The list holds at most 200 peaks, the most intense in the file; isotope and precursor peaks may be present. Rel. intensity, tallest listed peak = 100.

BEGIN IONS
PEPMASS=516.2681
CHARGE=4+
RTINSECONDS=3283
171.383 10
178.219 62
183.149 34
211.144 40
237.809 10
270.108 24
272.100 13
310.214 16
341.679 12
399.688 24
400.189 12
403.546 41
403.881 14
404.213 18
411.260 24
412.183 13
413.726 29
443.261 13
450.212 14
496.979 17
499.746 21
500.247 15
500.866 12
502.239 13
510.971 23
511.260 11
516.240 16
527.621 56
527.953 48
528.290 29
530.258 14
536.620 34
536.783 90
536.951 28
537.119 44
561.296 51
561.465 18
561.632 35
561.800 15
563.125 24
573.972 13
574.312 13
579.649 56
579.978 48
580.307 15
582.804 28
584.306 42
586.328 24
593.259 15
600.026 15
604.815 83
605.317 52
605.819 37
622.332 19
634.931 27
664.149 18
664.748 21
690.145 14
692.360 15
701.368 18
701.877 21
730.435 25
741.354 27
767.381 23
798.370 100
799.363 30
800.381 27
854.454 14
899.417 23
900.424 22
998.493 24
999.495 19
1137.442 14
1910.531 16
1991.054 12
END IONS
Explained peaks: 798.370 (y6) | 399.688 (y6 2+) | 899.417 (y7 +T) | 450.212 (y7 2+) | 998.493 (y8 +V) | 499.746 (y8 2+) | 604.815 (y10 2+ +PL) | 403.546 (y10 3+) | 270.108 (b3 +GPD) | 412.183 (b5 +AA) | 741.354 (b7 +SK[GG]) | 310.214 (int(PLV)) | 411.260 (int(PLVT)) | 443.261 (int(SK[GG]L)) | 400.189 (y6 2+ 13C) | 403.881 (y10 3+ 13C) | 404.213 (y10 3+ 13C2) | 500.247 (y8 2+ 13C) | 605.317 (y10 2+ 13C) | 605.819 (y10 2+ 13C2) | 900.424 (y7 13C) | 999.495 (y8 13C)
Proposed peptide: GPDAASK[GG]LPLVTPHTQC[Carbamidomethyl]R (strong, 90%)
Molecular formula: C87H144N28O28S; Theoretical neutral mass: 2061.0426 Da; Precursor mass error: +0.4 ppm; Bonds covered: 7 of 17; Order not fixed by the main ion series: G1-D3, S6-K7, P9-L10, P13-R18

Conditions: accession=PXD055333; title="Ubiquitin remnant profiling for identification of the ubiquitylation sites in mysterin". The specimen is from Homo sapiens. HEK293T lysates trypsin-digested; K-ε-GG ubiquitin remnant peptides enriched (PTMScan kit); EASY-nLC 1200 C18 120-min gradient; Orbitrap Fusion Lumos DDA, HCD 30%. Experimental condition: strain: HEK293T; material: cells; extract: K-ε-GG ubiquitin remnant peptide enrichment. The proteins had been digested by trypsin. Spectra from Orbitrap Fusion Lumos, fragmentation method HCD.